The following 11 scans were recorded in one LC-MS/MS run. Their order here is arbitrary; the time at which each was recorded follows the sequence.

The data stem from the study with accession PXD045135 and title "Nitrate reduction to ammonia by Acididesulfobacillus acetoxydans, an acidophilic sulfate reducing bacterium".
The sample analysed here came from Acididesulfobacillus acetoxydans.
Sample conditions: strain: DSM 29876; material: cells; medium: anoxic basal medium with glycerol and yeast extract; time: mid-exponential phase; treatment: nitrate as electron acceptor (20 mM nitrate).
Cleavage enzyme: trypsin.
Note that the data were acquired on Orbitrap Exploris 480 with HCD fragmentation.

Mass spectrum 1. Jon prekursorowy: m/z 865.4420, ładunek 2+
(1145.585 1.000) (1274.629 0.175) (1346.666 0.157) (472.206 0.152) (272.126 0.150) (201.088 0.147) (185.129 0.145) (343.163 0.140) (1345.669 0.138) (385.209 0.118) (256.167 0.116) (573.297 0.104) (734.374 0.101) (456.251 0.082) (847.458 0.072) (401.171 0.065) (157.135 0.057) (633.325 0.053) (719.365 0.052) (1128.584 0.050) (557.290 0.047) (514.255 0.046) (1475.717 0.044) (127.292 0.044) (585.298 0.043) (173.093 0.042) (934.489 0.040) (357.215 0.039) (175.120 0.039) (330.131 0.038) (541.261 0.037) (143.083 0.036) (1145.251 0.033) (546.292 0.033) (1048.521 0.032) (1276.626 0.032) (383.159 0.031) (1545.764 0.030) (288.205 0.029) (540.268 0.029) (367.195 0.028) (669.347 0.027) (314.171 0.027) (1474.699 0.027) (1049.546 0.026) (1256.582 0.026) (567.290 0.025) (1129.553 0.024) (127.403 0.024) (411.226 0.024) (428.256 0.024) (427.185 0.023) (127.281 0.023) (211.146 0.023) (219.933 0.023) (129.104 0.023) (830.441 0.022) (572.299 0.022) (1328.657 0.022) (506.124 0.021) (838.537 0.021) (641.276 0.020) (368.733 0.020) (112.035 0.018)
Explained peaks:
- y1 +R, 175.12
- y2 +L, 288.21
- y4 +EE, 546.29
- y5 +S, 633.33
- y6 +T, 734.37
- y7 +L, 847.46
- y8 +S, 934.49
- y9 +N, 1048.52
- y10 +P, 1145.59
- y10^2, 573.30
- y11 +E, 1274.63
- y12 +A, 1345.67
- y13 +E, 1474.70
- y14 +A, 1545.76
- b2 +IA, 185.13
- b3 +A, 256.17
- b4 +E, 385.21
- b5 +A, 456.25
- b6 +E, 585.30
- y7-17, 830.44
- y12-17, 1328.66
- b4-18, 367.20
- a2, 157.14
- a4, 357.22
- a5, 428.26
- internal AA, 143.08
- internal AE-28, 173.09
- internal AE, 201.09
- internal AAE, 272.13
- internal EAE, 330.13
- internal AAEA, 343.16
- internal AEAE, 401.17
- internal EAEP, 427.19
- y12 iso1, 1346.67
Suggested sequence: IAAEAEPNSLTSEELR
Estimated confidence: 99%
tR = 20.4 min

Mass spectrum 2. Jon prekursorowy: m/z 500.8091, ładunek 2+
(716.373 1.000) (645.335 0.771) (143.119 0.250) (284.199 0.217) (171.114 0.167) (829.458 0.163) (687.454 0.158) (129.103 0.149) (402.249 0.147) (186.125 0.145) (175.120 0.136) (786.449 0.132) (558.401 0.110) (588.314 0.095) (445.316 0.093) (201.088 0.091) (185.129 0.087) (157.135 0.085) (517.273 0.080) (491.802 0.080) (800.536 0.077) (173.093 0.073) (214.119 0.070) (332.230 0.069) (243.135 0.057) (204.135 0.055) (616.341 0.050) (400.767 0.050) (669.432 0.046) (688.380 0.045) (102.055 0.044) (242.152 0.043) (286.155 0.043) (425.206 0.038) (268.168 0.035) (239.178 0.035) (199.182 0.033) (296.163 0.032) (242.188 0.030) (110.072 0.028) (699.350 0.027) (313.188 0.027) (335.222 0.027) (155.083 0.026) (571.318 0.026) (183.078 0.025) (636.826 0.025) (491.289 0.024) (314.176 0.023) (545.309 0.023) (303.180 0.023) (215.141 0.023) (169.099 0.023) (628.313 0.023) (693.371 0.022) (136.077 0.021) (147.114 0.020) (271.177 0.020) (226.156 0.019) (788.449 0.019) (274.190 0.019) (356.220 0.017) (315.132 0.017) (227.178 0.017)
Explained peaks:
- y1 +K, 147.11
- y2 +G, 204.14
- y3 +K, 332.23
- y4 +L, 445.32
- y5 +I, 558.40
- y6 +E, 687.45
- y7 +I, 800.54
- y7^2, 400.77
- b2 +EA, 201.09
- b3 +I, 314.18
- y1-18, 129.10
- y2-18, 186.13
- y6-18, 669.43
- y6-18^2, 335.22
- b2-18, 183.08
- b3-18, 296.16
- b4-18, 425.21
- a1, 102.06
- a2, 173.09
- p-18^2, 491.80
Suggested sequence: EAIEILKGK
Estimated confidence: 99%
Probable co-eluting peptide: GLIAGADVQR, 2+, precursor 500.29. Ions: b2 171.11, y1 175.12, b3 284.20, y2 303.18, y3 402.25, y4 517.27, y5 588.31, y6 645.34, y7 716.37, y8 829.46
tR = 14.5 min

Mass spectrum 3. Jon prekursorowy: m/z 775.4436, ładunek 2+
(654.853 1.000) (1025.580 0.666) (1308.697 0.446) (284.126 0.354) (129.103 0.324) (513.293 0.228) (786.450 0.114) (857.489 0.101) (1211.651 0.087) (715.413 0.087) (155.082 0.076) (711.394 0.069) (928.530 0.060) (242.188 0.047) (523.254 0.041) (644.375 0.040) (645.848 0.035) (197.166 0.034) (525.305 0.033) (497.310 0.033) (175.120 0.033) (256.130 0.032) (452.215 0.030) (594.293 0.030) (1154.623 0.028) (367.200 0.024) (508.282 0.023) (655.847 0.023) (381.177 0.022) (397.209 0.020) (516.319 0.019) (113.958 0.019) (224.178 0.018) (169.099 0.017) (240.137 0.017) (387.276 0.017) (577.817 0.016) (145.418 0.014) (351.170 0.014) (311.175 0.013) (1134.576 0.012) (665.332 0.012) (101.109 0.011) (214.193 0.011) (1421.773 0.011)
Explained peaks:
- y1 +R, 175.12
- y3 +LV, 387.28
- y4 +E, 516.32
- y5 +Q, 644.38
- y6 +A, 715.41
- y7 +A, 786.45
- y8 +A, 857.49
- y9 +A, 928.53
- y10 +P, 1025.58
- y10^2, 513.29
- y11 +E, 1154.62
- y11^2, 577.82
- y12 +G, 1211.65
- y13 +P, 1308.70
- y13^2, 654.85
- y14 +I, 1421.77
- y14^2, 711.39
- b2 +KI, 242.19
- b5 +PGE, 525.31
- y13-18^2, 645.85
- b2-18, 224.18
- b5-17, 508.28
- a1, 101.11
- a2, 214.19
- a5, 497.31
- internal PG, 155.08
- internal PA, 169.10
- internal PAA, 240.14
- internal PGE, 284.13
- internal PAAA, 311.18
- internal PGEP, 381.18
- internal IPGE, 397.21
- internal PGEPA, 452.22
- internal PGEPAA, 523.25
Suggested sequence: KIPGEPAAAAQELVR
Estimated confidence: 99%
tR = 20.5 min

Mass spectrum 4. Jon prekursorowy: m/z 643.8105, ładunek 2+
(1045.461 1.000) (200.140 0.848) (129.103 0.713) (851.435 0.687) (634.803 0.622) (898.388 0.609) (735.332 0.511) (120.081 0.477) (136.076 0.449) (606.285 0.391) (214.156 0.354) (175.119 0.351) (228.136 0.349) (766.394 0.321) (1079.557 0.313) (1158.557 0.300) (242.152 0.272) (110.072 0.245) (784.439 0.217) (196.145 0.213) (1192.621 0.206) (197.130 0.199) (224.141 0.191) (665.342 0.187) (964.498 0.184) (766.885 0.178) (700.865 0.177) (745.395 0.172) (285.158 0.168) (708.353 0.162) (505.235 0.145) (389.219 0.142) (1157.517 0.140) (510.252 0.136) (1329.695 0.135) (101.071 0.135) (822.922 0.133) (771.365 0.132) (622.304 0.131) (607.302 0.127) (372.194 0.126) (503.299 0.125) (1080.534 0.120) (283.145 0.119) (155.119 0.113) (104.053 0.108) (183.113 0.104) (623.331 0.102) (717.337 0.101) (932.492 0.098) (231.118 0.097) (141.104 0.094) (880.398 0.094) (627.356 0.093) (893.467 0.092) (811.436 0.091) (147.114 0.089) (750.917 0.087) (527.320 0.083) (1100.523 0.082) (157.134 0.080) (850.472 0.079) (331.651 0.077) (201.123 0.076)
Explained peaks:
- y1 +R, 175.12
- y4 +ESN, 505.24
- y5 +T, 606.29
- y6 +E, 735.33
- y7 +Y, 898.39
- y8 +F, 1045.46
- y9 +L, 1158.56
- b2 +QL, 242.15
- b3 +F, 389.22
- b2-18, 224.14
- b3-17, 372.19
- a1, 101.07
- a2, 214.16
- p-18^2, 634.80
- immonium F, 120.08
- immonium Y, 136.08
Suggested sequence: QLFYETESNR
Estimated confidence: 99%
Probable co-eluting peptide: NIGIMAHIDAGKTTTTER, 3+, precursor 643.67. Ions: b2 228.14, b3 285.16, y5 607.30, y6 708.35, y8 893.47, y11 1192.62
tR = 18.9 min

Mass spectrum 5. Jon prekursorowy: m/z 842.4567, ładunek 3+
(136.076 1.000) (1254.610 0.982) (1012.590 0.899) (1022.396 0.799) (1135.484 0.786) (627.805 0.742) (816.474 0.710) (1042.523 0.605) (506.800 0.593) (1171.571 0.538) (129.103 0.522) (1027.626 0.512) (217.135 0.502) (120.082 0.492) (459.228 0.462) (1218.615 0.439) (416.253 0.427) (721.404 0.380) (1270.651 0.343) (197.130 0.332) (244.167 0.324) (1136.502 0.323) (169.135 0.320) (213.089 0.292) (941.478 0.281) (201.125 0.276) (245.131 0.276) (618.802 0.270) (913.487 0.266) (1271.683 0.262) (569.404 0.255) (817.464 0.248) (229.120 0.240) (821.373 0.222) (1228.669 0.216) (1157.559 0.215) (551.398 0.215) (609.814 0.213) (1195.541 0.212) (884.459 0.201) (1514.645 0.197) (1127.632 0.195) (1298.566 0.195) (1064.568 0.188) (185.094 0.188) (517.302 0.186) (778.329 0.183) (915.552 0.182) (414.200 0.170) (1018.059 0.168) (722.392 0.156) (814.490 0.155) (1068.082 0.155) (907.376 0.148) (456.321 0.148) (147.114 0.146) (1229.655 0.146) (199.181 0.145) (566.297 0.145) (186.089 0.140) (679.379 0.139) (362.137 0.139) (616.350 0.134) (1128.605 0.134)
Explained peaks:
- y1 +K, 147.11
- y4 +PAT, 416.25
- y5 +T, 517.30
- y8 +YGF, 884.46
- y9 +G, 941.48
- y10 +T, 1042.52
- y11 +D, 1157.56
- y12 +P, 1254.61
- y12^2, 627.81
- b4, 456.32
- b5 +I, 569.40
- b9, 1027.63
- y1-18, 129.10
- y12-18^2, 618.80
- b3-18^2, 169.14
- b5-18, 551.40
- a2, 199.18
- internal PVFD, 459.23
- immonium F, 120.08
- immonium Y, 136.08
Suggested sequence: ILKTIPVFDPFPDTGYGFTPATK
Estimated confidence: 99%
Probable co-eluting peptide: KDEEEFEDIYTDPVSLMQLPK, 3+, precursor 842.74. Ions: y2 244.17, y5 616.35, b6 778.33, y7 816.47, b7 907.38, y9 1012.59, b8 1022.40, b9 1135.48, y11 1228.67
tR = 39.0 min

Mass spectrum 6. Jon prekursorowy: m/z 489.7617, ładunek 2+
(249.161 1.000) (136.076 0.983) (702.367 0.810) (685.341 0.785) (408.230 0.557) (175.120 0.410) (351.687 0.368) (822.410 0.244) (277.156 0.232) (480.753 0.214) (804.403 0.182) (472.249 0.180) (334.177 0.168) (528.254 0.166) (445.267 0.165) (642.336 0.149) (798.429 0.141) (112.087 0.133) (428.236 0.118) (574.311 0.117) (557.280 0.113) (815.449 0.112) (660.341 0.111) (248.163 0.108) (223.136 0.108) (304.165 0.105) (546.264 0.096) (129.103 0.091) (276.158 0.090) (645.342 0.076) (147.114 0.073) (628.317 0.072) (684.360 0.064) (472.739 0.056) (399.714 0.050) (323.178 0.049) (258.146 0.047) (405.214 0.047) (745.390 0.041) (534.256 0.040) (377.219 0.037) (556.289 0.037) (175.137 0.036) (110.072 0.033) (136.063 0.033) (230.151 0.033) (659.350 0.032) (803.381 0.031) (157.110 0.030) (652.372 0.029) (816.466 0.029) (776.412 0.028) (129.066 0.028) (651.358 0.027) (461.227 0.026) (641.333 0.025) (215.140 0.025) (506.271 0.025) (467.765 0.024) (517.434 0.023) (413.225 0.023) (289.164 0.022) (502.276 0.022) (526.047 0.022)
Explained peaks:
- y1 +R, 175.12
- y4 +GGR, 445.27
- y4^2, 223.14
- y5 +E, 574.31
- y6 +A, 645.34
- y6^2, 323.18
- y7 +G, 702.37
- y7^2, 351.69
- y8 +L, 815.45
- y8^2, 408.23
- b2 +YL, 277.16
- b3 +G, 334.18
- b4 +A, 405.21
- b5 +E, 534.26
- b8 +GGR, 804.40
- y1-18, 157.11
- y4-17, 428.24
- y5-17, 557.28
- y6-17, 628.32
- y7-18, 684.36
- y7-17, 685.34
- y8-17, 798.43
- y8-17^2, 399.71
- a2, 249.16
- a4, 377.22
- a8, 776.41
- p-18^2, 480.75
- internal GA, 129.07
- immonium R-17, 112.09
- immonium Y, 136.08
Suggested sequence: YLGAEGGRR
Estimated confidence: 99%
tR = 6.1 min

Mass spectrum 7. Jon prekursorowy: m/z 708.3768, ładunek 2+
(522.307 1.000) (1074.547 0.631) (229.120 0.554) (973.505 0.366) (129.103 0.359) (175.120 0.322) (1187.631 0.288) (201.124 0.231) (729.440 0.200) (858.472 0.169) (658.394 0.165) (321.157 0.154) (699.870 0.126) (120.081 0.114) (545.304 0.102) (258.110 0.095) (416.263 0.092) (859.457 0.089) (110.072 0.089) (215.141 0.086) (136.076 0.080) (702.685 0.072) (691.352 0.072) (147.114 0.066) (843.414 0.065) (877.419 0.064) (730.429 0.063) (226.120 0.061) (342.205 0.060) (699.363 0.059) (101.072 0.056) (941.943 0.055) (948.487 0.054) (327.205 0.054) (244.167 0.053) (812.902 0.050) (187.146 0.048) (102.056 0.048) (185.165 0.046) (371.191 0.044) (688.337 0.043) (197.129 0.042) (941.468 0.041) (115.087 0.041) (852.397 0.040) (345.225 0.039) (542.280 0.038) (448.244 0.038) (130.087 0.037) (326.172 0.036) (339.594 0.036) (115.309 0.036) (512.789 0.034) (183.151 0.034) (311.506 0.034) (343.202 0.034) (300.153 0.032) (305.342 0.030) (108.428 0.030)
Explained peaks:
- y1 +R, 175.12
- y3 +AV, 345.23
- y4 +A, 416.26
- y5 +E, 545.30
- y6 +L, 658.39
- y7 +A, 729.44
- y8 +E, 858.47
- y9 +D, 973.51
- y10 +T, 1074.55
- y11 +I, 1187.63
- b2 +VE, 229.12
- b3 +I, 342.21
- a2, 201.12
- p-18^2, 699.36
- p-17^2, 699.87
- internal IT-28, 187.15
- internal IT-18, 197.13
- internal IT, 215.14
- internal EAAV, 371.19
- immonium E, 102.06
Suggested sequence: VEITDEALEAAVR
Estimated confidence: 99%
tR = 27.6 min

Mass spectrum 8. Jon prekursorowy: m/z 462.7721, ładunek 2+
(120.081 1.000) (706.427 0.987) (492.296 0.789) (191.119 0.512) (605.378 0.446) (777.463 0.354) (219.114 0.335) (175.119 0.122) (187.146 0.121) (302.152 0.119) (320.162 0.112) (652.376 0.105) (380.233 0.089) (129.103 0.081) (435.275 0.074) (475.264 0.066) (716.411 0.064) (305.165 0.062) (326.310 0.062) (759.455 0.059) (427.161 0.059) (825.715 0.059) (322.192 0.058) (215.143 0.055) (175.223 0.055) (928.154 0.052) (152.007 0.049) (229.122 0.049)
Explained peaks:
- y1 +R, 175.12
- y2 +F, 322.19
- y3 +L, 435.28
- y4 +G, 492.30
- y5 +L, 605.38
- y6 +T, 706.43
- y7 +A, 777.46
- b2 +FA, 219.11
- b3 +T, 320.16
- y2-17, 305.17
- y4-17, 475.26
- y7-18, 759.46
- y7-18^2, 380.23
- b3-18, 302.15
- a2, 191.12
- immonium F, 120.08
Suggested sequence: FATLGLFR
Estimated confidence: 99%
tR = 31.6 min

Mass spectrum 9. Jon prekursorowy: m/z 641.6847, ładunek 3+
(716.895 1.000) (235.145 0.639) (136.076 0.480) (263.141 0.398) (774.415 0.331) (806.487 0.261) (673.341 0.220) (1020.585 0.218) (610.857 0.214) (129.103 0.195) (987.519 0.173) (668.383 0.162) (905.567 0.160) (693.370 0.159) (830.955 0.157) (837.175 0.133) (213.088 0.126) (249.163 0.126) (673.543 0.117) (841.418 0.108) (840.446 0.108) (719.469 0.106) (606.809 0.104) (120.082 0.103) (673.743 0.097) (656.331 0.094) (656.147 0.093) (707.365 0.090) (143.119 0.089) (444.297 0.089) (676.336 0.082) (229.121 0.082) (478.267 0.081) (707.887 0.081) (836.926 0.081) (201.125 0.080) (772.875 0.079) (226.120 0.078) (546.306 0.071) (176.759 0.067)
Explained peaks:
- y4, 444.30
- y6 +FK, 719.47
- y7 +S, 806.49
- y8 +V, 905.57
- y9 +D, 1020.59
- y11^2 +SL, 610.86
- y12^2 +D, 668.38
- y13^2 +P, 716.90
- y14^2 +D, 774.42
- y15^2 +I, 830.96
- b2 +VY, 263.14
- y13-18^2, 707.89
- a2, 235.15
- internal SL, 201.13
- internal DP, 213.09
- internal ID, 229.12
- immonium F, 120.08
- immonium Y, 136.08
Suggested sequence: VYIDPDSLDVSFKVIGR
Estimated confidence: 99%
tR = 40.7 min

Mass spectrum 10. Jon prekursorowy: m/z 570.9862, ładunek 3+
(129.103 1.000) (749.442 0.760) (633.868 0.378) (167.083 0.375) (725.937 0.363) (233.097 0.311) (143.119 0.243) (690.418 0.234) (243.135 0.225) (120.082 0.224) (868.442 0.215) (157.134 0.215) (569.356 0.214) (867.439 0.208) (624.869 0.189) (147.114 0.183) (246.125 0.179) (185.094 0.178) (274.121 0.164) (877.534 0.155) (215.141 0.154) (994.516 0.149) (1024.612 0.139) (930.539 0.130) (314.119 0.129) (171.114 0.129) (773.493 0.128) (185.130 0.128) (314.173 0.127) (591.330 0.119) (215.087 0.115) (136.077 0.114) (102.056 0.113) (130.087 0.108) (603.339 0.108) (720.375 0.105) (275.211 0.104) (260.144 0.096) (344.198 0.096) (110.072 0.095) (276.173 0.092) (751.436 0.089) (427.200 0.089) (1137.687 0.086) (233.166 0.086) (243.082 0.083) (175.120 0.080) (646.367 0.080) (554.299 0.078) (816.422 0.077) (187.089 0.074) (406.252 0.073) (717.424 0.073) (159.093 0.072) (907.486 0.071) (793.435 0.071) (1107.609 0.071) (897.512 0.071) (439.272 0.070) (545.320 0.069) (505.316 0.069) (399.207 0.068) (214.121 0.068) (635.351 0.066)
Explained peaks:
- y1 +K, 147.11
- y2 +K, 275.21
- y3 +M, 406.25
- y4 +V, 505.32
- y6 +PF, 749.44
- y7 +K, 877.53
- y7^2, 439.27
- y8 +F, 1024.61
- y9 +L, 1137.69
- y9^2, 569.36
- y10^2 +E, 633.87
- y11^2 +L, 690.42
- y12^2 +A, 725.94
- y1-18, 129.10
- y1-17, 130.09
- y5-17, 635.35
- y10-18^2, 624.87
- y12-17^2, 717.42
- b2-18, 243.08
- b3-18, 314.12
- b4-18, 427.20
- a1, 102.06
- a2, 233.10
- internal AL-28, 157.13
- internal AL, 185.13
- internal LE-28, 215.14
- internal LE, 243.14
- internal MK, 260.14
- internal FK, 276.17
- internal ALE, 314.17
- internal PFV, 344.20
- internal PFVMK, 603.34
- immonium F, 120.08
Suggested sequence: EMALELFKPFVMKK
Estimated confidence: 99%
tR = 32.8 min

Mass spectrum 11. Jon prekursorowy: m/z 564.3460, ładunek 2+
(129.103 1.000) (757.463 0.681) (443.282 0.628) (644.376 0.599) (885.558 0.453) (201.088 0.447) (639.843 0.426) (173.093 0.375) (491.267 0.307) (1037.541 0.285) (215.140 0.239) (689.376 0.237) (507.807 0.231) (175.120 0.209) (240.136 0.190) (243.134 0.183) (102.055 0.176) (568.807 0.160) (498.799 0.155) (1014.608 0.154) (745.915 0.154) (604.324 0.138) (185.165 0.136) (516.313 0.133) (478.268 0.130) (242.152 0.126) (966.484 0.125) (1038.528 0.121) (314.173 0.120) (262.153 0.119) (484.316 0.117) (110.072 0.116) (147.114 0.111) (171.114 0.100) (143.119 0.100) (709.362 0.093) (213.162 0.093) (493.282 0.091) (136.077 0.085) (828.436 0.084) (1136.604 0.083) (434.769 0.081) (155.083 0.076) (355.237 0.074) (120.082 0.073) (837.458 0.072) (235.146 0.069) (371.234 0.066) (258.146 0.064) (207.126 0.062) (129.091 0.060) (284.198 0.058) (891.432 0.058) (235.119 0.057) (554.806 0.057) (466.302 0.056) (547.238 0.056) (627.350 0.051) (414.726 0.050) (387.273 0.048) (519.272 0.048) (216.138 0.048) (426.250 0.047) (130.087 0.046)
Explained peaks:
- y1 +R, 175.12
- y3 +VL, 387.27
- y4 +E, 516.31
- y5 +Q, 644.38
- y6 +I, 757.46
- y7 +K, 885.56
- y7^2, 443.28
- y8 +E, 1014.61
- y8^2, 507.81
- b2 +IE, 243.13
- b3 +K, 371.23
- b4 +I, 484.32
- y5-17, 627.35
- y7-17^2, 434.77
- y8-18^2, 498.80
- b4-18, 466.30
- a2, 215.14
- immonium E, 102.06
Suggested sequence: IEKIQEVLR
Estimated confidence: 99%
Probable co-eluting peptide: AELVAAVAEKTDMSKK, 3+, precursor 564.31. Ions: y1 147.11, b2 201.09, b3 314.17, y4 493.28, y6 709.36, y7 837.46, y9 1037.54, y10 1136.60
tR = 16.1 min